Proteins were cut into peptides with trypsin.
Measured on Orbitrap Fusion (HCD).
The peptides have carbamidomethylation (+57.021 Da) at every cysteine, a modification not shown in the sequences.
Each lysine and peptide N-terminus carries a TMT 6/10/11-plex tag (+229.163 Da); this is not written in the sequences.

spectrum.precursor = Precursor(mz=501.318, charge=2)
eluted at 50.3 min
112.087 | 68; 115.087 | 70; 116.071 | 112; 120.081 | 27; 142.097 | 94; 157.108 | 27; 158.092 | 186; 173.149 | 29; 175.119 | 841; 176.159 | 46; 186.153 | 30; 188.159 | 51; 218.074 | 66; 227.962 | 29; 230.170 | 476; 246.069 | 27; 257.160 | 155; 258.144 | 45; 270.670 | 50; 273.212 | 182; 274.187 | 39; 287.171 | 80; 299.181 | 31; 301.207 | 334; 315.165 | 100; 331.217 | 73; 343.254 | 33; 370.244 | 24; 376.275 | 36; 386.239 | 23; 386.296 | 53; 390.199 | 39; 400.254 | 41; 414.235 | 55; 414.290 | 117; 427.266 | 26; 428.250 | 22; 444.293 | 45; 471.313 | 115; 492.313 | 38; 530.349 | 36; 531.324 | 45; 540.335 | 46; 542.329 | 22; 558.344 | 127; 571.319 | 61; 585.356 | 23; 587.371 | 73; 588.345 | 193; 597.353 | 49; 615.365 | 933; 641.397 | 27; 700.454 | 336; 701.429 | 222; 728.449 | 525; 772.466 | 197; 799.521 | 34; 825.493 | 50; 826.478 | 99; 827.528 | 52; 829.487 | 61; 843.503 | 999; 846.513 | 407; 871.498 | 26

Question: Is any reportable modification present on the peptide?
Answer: No, there is none to report.

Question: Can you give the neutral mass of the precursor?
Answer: M = (m/z − 1.00728) × 2 = 1000.621 Da.

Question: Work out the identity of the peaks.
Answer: 175.12 -> y1 | 274.19 -> y2 | 444.29 -> y4 | 531.32 -> y5 | 588.35 -> y6 | 701.43 -> y7 | 301.21 -> b1 | 414.29 -> b2 | 471.31 -> b3 | 558.34 -> b4 | 615.37 -> b5 | 728.45 -> b6 | 157.11 -> y1-H2O | 158.09 -> y1-NH3 | 257.16 -> y2-NH3 | 370.24 -> y3-NH3 | 427.27 -> y4-NH3 | 571.32 -> y6-NH3 | 540.34 -> b4-H2O | 597.35 -> b5-H2O | 273.21 -> a1 | 386.30 -> a2 | 530.35 -> a4 | 587.37 -> a5 | 700.45 -> a6 | 492.31 -> p-H2O(2+) | 258.14 -> int(IGS) | 315.17 -> int(IGSG) | 112.09 -> imm. R-NH3 | 230.17 -> cleaved tag

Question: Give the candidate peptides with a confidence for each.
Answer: AIGSGLVR (99%)

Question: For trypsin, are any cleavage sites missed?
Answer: There are none.

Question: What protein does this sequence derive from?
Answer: Pyrroline-5-carboxylate reductase (P5cr, Q6NP47), residues 80 to 87.